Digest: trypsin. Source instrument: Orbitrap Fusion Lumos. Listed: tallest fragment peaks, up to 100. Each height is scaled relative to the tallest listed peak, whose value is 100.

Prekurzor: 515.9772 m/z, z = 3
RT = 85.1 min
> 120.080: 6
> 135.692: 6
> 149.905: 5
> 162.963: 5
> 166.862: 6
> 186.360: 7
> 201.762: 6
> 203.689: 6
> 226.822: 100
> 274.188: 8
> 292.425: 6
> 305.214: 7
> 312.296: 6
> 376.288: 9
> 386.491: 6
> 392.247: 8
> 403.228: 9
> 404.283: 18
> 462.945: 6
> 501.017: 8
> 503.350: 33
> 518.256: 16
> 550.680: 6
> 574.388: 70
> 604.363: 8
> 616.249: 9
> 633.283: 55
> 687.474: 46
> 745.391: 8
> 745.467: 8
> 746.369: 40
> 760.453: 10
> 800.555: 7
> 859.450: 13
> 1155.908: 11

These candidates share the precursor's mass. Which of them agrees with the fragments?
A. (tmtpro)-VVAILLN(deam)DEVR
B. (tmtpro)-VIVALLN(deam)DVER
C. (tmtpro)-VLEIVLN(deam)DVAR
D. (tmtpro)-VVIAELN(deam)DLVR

The peptide is (tmtpro)-VVAILLN(deam)DEVR (A). Ion matches (b and y): 11 for A, 8 for B, 1 for C and 5 for D.

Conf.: 99%
What each peak is: y_2 = 274.188, y_3 = 403.228, y_4 = 518.256, y_5 = 633.283, y_6 = 746.369, y_7 = 859.450, b_1 = 404.283, b_2 = 503.350, b_3 = 574.388, b_4 = 687.474, b_5 = 800.555, y_5-17 = 616.249, a_1 = 376.288, whole tag = 305.214